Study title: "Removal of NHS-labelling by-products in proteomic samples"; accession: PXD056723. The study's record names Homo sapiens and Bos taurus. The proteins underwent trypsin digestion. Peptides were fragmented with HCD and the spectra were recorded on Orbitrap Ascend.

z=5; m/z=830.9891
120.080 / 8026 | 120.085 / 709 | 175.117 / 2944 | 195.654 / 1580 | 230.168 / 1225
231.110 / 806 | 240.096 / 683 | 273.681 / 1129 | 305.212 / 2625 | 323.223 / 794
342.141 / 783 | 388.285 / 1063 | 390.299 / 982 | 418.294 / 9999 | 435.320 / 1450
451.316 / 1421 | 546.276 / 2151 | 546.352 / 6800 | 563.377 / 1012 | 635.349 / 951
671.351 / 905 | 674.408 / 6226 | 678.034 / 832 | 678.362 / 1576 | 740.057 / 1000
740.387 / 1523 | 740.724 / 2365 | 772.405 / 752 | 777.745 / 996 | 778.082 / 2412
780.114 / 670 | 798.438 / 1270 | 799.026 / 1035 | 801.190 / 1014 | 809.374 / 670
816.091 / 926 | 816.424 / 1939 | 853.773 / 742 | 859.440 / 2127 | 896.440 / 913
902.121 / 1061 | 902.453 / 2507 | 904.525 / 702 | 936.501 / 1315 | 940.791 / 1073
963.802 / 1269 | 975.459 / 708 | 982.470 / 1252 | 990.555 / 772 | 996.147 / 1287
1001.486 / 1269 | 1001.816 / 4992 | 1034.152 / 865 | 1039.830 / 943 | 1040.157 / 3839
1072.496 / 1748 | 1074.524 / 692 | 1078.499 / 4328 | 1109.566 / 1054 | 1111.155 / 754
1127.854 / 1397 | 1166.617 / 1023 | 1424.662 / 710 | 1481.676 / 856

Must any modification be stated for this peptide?
Yes, modified as follows: a TMTpro tag on the N-terminus, phosphorylation on S9 and a TMTpro tag on K18.

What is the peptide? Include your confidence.
(+304.21)-IQQFDDGGS(+79.97)DEEDIWEEK(+304.21)HIAFTPESQRR
Conf.: 99%

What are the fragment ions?
175.117 (y1 +R), 772.405 (y6), 546.276 (y9(2+) +AFT), 671.351 (y11(2+) +HI), 678.034 (y14(3+) +EEK(+304.21)), 1109.566 (y15(2+) +W), 740.057 (y15(3+)), 777.745 (y16(3+) +I), 816.091 (y17(3+) +D), 902.121 (y19(3+) +EE), 996.147 (y21(3+) +S(+79.97)D), 1034.152 (y23(3+) +GG), 1072.496 (y24(3+) +D), 418.294 (b1 +(+304.21)-I), 546.352 (b2 +Q), 674.408 (b3 +Q), 936.501 (b5 +FD), 1074.524 (y9-NH3), 390.299 (a1), 120.080 (F immonium), 305.212 (intact tag), 678.362 (y14(3+) M+1), 740.387 (y15(3+) M+1), 740.724 (y15(3+) M+2), 778.082 (y16(3+) M+1), 816.424 (y17(3+) M+1), 902.453 (y19(3+) M+1)

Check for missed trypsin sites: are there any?
The number of missed sites is 2: after K18 and R28.

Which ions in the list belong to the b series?
b1, b2, b3 and b5.

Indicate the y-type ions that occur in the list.
y1, y6, y9, y11, y14, y15, y16, y17, y19, y21, y23 and y24.